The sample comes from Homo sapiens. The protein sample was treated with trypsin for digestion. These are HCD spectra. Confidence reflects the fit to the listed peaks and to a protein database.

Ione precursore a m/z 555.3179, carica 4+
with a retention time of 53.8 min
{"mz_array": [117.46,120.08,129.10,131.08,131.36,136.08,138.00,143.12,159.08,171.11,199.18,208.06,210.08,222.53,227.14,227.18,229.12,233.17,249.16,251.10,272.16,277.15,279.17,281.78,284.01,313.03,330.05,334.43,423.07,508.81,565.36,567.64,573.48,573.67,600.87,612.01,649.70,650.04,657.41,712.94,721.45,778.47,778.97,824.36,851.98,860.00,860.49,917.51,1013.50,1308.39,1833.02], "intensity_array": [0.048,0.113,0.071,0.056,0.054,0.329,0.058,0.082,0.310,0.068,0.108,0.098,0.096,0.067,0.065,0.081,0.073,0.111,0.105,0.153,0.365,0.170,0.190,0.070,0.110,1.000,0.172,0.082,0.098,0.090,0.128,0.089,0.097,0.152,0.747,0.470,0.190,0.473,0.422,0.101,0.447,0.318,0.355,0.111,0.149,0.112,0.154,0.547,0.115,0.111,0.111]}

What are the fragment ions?
120.08 → imm F
131.08 → a2
136.08 → imm Y
143.12 → int. GL-CO
159.08 → b2
171.11 → int. GL
199.18 → int. LI-CO
227.18 → int. LI
229.12 → int. ID
272.16 → b3
508.81 → y8++
565.36 → y9++
573.67 → y14+++
600.87 → y10++
612.01 → y15+++
649.70 → b17+++
657.41 → y11++
712.94 → y12-NH3++
721.45 → y12++
778.47 → y13++
778.97 → y13++ 13C
860.00 → y14++
917.51 → y15++

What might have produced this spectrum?
TGLIDYNQLALTARLFRPR [99%]

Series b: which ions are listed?
b2, b3 and b17.

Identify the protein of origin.
Serine hydroxymethyltransferase, mitochondrial (SHMT2, P34897), residues 201 to 219.